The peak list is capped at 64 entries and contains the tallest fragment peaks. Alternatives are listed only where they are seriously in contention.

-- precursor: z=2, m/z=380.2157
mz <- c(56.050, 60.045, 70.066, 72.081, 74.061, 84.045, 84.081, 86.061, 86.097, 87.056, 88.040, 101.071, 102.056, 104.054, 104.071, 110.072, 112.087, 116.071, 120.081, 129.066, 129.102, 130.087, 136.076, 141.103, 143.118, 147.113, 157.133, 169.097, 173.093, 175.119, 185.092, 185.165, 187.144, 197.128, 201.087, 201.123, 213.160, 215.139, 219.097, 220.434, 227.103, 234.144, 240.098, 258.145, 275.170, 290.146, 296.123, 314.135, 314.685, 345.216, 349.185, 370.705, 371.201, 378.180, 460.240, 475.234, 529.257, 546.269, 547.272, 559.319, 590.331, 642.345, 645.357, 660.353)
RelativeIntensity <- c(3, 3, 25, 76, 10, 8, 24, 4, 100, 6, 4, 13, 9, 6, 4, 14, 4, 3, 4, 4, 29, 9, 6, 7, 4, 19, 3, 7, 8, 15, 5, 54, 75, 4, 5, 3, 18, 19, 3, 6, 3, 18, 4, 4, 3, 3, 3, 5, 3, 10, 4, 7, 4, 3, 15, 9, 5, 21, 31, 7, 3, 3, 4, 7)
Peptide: VLSPESK
Match confidence: good, 95%
Other contenders: n/a
PTMs: none | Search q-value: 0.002 | Neutral mass: 758.417 Da | Order not shown by the fragments: P4-E5
Peak assignments:
  86.097 imm(L/I)
  72.081 imm(V)
  185.165 a2
  547.272 y5
  129.102 y1-H2O
  70.066 imm(P)
  84.081 imm(K-NH3)
  147.113 y1
  234.144 y2
  213.160 b2
  460.240 y4
  102.056 imm(E)
  130.087 y1-NH3
  84.045 imm(E-H2O)
  660.353 y6
  529.257 y5-H2O
  314.135 SPE internal
  185.092 SP internal
  227.103 PE internal
  60.045 imm(S)
  296.123 SPE-H2O internal
  201.123 LS internal
  642.345 y6-H2O

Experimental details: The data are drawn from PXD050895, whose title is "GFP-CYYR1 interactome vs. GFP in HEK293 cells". The sample derives from Homo sapiens. Experimental condition: strain: HEK293; material: cell lysate; extract: GFP-Trap affinity pull-down. Digestion was done with trypsin. Acquisition: HCD on Q Exactive HF-X.